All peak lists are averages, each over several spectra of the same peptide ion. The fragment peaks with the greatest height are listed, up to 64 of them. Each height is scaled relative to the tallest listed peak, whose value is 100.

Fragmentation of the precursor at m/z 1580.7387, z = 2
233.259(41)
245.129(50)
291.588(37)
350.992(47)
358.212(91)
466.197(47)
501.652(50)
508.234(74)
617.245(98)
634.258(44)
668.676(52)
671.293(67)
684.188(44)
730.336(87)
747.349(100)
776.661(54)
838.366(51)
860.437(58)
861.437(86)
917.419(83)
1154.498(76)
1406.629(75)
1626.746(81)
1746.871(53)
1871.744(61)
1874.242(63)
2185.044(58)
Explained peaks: 466.197 y4, 1154.498 y12, 747.349 b7, 860.437 b8, 617.245 b6-NH3, 358.212 internal-PFL
Leading candidate: SGMNPFLLDSEDVFIDLLTDSGTGAVTQSM
ID confidence: low, 60%

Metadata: Source species: Escherichia coli. Precursors were fragmented using HCD.